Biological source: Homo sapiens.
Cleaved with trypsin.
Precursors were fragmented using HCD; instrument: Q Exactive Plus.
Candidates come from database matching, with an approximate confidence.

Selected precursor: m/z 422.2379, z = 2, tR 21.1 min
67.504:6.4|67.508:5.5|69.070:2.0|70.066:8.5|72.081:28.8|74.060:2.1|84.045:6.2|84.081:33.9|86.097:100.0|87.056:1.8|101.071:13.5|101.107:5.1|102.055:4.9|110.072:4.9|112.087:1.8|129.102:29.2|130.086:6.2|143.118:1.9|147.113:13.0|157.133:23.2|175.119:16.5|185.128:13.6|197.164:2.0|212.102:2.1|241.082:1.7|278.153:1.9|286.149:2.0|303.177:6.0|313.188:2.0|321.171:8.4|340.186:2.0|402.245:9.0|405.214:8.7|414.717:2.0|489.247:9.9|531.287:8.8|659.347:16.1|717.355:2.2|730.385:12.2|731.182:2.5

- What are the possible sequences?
  IAQEVQR
Assignment confidence: 99%
Not ruled out: none found

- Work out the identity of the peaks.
  72.081 -> immonium V, 84.045 -> immonium E-H2O, 86.097 -> immonium L/I, 101.071 -> immonium Q, 102.055 -> immonium E, 112.087 -> immonium R-NH3, 157.133 -> a2, 175.119 -> y1, 185.128 -> b2, 286.149 -> y2-NH3, 303.177 -> y2, 313.188 -> b3, 321.171 -> y5-H2O++, 402.245 -> y3, 531.287 -> y4, 659.347 -> y5, 730.385 -> y6

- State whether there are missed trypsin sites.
  Zero missed sites.

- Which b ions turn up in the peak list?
  b2 and b3.

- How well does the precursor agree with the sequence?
  With a calculated m/z of 422.2378, the error comes to +0.3 ppm.

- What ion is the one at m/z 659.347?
  The ion y5 gives the peak at m/z 659.347; it corresponds to the last 5 residues (QEVQR), charge 1+.